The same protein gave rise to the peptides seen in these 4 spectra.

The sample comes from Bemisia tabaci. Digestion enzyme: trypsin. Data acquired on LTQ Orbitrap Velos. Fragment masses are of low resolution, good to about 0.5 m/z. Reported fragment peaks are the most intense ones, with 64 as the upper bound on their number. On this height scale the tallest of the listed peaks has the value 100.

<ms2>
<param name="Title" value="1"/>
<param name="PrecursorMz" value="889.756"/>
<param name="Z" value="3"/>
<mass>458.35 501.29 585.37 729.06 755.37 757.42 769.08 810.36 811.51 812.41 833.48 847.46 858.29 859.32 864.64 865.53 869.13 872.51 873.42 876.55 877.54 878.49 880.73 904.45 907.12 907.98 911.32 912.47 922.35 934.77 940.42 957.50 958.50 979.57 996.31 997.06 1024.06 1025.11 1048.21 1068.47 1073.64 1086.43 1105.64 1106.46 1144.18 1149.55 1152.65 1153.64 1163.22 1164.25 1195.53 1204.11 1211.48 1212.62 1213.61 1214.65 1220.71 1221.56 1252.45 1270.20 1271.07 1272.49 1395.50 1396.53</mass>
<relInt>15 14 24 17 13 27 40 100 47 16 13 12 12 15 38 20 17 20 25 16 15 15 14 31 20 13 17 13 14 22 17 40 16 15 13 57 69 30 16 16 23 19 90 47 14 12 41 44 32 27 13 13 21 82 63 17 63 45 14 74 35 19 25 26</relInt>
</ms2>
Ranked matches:
1. KVDDYGFDGVDLAWEFPPDKEPK [99%]
Fragment matches: 501.29 (y4), 810.36 (y7), 957.50 (y8), 1086.43 (y9), 1272.49 (y10), 729.06 (y12++), 864.64 (y15++), 1024.06 (y18++), 1105.64 (y19++), 1163.22 (y20++), 1220.71 (y21++), 1270.20 (y22++), 1211.48 (b11), 1395.50 (b13), 1212.62 (b21++), 922.35 (b8-H2O or y16++), 940.42 (b8 or y8-NH3), 1068.47 (y9-H2O or a10), 811.51 (y7 iso1), 958.50 (y8 iso1), 1396.53 (b13 iso1)

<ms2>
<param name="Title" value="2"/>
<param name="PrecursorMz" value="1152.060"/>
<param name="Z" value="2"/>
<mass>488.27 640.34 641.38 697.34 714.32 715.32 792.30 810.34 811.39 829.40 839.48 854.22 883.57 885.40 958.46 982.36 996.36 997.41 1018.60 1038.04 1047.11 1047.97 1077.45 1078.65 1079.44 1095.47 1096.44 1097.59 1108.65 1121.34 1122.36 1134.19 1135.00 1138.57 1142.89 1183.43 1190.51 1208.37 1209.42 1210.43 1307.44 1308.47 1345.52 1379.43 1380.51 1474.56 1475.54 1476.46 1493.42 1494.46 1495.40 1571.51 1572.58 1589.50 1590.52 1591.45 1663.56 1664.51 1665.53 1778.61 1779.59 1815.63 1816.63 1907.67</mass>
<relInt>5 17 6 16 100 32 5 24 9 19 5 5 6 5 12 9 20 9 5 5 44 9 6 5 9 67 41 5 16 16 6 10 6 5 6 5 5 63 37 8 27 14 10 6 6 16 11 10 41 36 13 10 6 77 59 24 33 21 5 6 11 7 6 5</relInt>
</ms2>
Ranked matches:
1. LPGKEDGIWVSYEDPEQAAAK [99%]
Fragment matches: 488.27 (y5), 714.32 (y7), 829.40 (y8), 958.46 (y9), 1121.34 (y10), 1208.37 (y11), 1307.44 (y12), 1493.42 (y13), 1663.56 (y15), 1778.61 (y16), 1907.67 (y17), 1018.60 (y18++), 1047.11 (y19++), 640.34 (b6), 697.34 (b7), 810.34 (b8), 996.36 (b9), 1095.47 (b10), 1345.52 (b12), 1474.56 (b13), 1589.50 (b14), 1815.63 (b16), 1190.51 (y11-H2O), 1038.04 (y19-H2O++), 792.30 (b8-H2O), 1077.45 (b10-H2O), 1571.51 (b14-H2O), 1142.89 (p-H2O++), 641.38 (b6 iso1), 715.32 (y7 iso1), 811.39 (b8 iso1), 997.41 (b9 iso1), 1096.44 (b10 iso1), 1122.36 (y10 iso1), 1209.42 (y11 iso1), 1308.47 (y12 iso1), 1475.54 (b13 iso1), 1494.46 (y13 iso1), 1590.52 (b14 iso1), 1664.51 (y15 iso1), 1816.63 (b16 iso1)

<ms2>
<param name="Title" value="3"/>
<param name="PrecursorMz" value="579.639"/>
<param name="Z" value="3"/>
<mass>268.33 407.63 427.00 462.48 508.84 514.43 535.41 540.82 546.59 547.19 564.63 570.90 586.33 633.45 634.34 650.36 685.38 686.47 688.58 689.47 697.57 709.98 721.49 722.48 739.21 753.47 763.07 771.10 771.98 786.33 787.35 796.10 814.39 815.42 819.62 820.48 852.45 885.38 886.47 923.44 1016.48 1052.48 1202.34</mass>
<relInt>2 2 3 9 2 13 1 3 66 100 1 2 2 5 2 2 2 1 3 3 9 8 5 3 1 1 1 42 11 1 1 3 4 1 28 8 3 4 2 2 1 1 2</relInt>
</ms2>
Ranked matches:
1. VPFQNVEAMADKFIK [99%]
Fragment matches: 650.36 (y5), 721.49 (y6), 852.45 (y7), 427.00 (y7++), 923.44 (y8), 462.48 (y8++), 1052.48 (y9), 697.57 (y12++), 771.10 (y13++), 514.43 (y13+++), 819.62 (y14++), 546.59 (y14+++), 586.33 (b5), 685.38 (b6), 814.39 (b7), 885.38 (b8), 1016.48 (b9), 796.10 (b14++), 688.58 (y12-H2O++), 722.48 (y6 iso1), 815.42 (b7 iso1), 886.47 (b8 iso1)

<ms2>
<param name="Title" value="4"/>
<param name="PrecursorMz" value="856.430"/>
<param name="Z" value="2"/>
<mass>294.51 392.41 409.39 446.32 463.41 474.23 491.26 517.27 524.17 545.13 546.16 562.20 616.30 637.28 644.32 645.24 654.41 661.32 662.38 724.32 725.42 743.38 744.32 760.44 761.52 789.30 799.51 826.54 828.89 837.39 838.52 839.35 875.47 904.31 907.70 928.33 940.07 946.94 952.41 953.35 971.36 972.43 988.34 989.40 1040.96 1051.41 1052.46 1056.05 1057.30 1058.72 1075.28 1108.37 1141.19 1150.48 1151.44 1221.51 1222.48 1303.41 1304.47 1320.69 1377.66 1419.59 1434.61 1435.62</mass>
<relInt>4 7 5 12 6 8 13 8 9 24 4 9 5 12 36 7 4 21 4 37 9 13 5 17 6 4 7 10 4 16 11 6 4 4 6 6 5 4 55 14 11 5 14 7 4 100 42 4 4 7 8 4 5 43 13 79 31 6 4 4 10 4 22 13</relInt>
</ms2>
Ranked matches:
1. NYGGVAVVDLSLDDFK [99%]
Fragment matches: 409.39 (y3), 524.17 (y4), 637.28 (y5), 724.32 (y6), 837.39 (y7), 952.41 (y8), 1051.41 (y9), 1150.48 (y10), 1221.51 (y11), 1320.69 (y12), 1377.66 (y13), 1434.61 (y14), 799.51 (y15++), 491.26 (b5), 562.20 (b6), 661.32 (b7), 760.44 (b8), 875.47 (b9), 988.34 (b10), 474.23 (b5-NH3), 545.13 (b6-NH3), 644.32 (b7-NH3), 743.38 (b8-NH3), 971.36 (b10-NH3), 546.16 (b6-NH3 iso1), 645.24 (b7-NH3 iso1), 662.38 (b7 iso1), 725.42 (y6 iso1), 744.32 (b8-NH3 iso1), 761.52 (b8 iso1), 953.35 (y8 iso1), 972.43 (b10-NH3 iso1), 989.40 (b10 iso1), 1052.46 (y9 iso1), 1151.44 (y10 iso1), 1222.48 (y11 iso1), 1435.62 (y14 iso1)

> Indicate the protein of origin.
Imaginal disc growth factor (BEMITA_LOCUS10150, A0A8K1P8G4).

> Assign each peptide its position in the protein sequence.
KVDDYGFDGVDLAWEFPPDKEPK (134-156), VPFQNVEAMADKFIK (261-275), LPGKEDGIWVSYEDPEQAAAK (365-385), NYGGVAVVDLSLDDFK (393-408).

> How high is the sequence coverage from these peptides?
18% of the protein: 75 of 427 residues.